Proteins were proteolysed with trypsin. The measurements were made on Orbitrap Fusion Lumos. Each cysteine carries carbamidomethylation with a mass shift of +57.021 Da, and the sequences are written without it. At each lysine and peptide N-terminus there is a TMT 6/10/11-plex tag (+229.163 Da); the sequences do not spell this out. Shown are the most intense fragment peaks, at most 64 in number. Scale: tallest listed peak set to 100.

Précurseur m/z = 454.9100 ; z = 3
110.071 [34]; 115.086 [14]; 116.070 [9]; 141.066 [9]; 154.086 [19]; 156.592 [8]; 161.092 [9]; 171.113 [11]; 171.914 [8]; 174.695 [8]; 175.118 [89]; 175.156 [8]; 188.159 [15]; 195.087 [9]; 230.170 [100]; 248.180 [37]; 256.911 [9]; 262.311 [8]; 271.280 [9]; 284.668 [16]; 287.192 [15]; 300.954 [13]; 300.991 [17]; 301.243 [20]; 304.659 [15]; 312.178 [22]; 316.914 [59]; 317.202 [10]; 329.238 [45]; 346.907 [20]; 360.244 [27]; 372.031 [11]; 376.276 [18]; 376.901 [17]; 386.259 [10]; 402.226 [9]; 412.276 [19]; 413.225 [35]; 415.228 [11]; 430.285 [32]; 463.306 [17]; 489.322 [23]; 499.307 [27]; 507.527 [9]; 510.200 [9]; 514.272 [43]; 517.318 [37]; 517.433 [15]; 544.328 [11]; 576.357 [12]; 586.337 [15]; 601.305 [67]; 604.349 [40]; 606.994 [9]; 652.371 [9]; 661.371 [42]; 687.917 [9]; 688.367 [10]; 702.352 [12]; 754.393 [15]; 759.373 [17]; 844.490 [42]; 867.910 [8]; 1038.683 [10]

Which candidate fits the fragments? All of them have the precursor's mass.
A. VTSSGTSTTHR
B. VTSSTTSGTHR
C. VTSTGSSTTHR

Result: A, VTSSGTSTTHR. Matched b and y ions stand at 13 for A, 9 for B and 9 for C.

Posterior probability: 99%
Annotated peaks: y1 = 175.118, y2 = 312.178, y2^2+ = 156.592, y3 = 413.225, y4 = 514.272, y5 = 601.305, y6 = 702.352, y7 = 759.373, b1 = 329.238, b2 = 430.285, b3 = 517.318, b4 = 604.349, b5 = 661.371, b2-H2O = 412.276, b3-H2O = 499.307, b4-H2O = 586.337, a1 = 301.243, a3 = 489.322, a4 = 576.357, immonium H = 110.071, whole tag = 230.170